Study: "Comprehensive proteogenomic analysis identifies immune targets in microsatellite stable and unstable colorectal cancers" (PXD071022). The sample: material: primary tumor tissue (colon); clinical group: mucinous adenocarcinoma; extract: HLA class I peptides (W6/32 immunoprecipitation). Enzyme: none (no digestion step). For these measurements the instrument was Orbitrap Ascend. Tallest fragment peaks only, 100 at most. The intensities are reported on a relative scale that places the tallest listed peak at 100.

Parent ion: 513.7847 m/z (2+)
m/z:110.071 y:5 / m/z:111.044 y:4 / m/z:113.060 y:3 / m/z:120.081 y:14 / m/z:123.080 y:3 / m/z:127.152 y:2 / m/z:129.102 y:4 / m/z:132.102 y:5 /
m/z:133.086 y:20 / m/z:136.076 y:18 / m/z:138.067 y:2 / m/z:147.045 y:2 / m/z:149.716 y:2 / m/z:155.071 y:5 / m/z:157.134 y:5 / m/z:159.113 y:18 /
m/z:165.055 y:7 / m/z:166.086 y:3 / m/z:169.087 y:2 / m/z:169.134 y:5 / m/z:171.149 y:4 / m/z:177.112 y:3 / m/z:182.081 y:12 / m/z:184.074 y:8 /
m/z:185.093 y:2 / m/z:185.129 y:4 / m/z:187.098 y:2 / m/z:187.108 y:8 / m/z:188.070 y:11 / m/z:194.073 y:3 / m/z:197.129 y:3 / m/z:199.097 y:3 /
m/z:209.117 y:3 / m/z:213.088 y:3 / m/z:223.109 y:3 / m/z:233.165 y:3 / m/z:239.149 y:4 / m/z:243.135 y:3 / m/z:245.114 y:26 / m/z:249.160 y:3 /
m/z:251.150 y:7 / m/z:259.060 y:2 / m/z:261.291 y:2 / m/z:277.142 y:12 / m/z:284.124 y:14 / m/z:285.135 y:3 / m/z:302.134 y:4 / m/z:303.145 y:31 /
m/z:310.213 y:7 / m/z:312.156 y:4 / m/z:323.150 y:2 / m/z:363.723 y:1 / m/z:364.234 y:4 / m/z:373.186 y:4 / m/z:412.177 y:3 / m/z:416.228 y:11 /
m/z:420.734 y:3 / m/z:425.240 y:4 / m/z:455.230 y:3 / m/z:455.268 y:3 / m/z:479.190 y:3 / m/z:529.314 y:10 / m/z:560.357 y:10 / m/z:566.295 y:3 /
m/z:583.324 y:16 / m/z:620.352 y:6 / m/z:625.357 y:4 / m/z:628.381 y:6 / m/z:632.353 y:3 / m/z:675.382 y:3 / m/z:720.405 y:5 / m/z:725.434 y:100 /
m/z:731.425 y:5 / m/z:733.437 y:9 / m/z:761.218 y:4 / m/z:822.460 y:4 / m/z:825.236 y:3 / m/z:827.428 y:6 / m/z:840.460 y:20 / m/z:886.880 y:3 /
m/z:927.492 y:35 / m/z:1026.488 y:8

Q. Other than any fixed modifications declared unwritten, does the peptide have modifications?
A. Modifications to report: none.

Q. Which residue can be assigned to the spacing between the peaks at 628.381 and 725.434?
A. Gap 97.053: proline (P), residue mass 97.053.

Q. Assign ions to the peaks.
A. 110.071 is Imm-H | 120.081 is Imm-F | 159.113 is a2 | 166.086 is y1 | 169.134 is internal-PV-28 | 185.093 is internal-DP-28 | 187.108 is b2 | 197.129 is internal-PV | 213.088 is internal-DP | 251.150 is internal-IH | 284.124 is b3-18 | 285.135 is y2-18 | 302.134 is b3 | 303.145 is y2 | 310.213 is internal-PVI | 312.156 is internal-DPV | 364.234 is internal-IIH | 416.228 is y3 | 420.734 is y7(2+) | 425.240 is internal-DPVI | 529.314 is y4 | 560.357 is internal-PVIIH | 628.381 is y5 | 725.434 is y6 | 840.460 is y7 | 927.492 is y8

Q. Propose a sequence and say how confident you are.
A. VSDPVIIHF [very high, 99%]

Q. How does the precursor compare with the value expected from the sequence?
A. By calculation the m/z is 513.7846, which means an error of +0.3 ppm.

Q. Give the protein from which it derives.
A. Neuronal acetylcholine receptor subunit alpha-3 (CHRNA3, P32297), residues 56 to 64.

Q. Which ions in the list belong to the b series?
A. b2 and b3.

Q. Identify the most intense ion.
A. The peak at m/z 725.434 is y6: the last 6 residues (PVIIHF), charge 1+.